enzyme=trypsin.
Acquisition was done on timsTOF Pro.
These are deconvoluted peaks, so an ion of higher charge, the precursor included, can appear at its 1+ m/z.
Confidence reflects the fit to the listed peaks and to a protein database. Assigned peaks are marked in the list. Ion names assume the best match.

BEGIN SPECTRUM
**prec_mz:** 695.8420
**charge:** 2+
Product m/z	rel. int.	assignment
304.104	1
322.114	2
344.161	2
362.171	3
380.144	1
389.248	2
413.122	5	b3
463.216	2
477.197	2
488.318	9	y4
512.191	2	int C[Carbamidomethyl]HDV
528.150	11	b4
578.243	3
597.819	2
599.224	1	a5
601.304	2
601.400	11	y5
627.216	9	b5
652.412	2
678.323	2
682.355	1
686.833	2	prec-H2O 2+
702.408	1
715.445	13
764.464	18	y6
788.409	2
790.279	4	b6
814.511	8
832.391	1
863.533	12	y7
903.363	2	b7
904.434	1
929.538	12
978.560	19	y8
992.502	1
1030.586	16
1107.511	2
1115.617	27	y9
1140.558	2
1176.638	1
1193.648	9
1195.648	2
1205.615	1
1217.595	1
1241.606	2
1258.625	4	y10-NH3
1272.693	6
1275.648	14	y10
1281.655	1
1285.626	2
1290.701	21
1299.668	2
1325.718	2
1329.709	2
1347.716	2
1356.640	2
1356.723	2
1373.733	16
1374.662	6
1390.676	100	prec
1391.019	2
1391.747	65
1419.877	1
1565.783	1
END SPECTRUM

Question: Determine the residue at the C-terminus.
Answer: Arginine, i.e. R.

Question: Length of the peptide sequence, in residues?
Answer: Peptide length = 11 residues.

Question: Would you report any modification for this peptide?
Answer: Yes, the peptide carries carbamidomethylation on C2.

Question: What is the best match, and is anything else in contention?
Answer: DC[Carbamidomethyl]HDVYISLIR (99%)

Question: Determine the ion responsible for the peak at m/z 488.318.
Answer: You are looking at y4 at m/z 488.318, which corresponds to the last 4 residues (SLIR), charge 1+.

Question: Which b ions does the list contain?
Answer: b3, b4, b5, b6 and b7.

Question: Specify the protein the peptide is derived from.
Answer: Phosphatidylinositol-3-phosphate phosphatase MTMR7 (Mtmr7, Q9Z2C9), residues 89 to 99.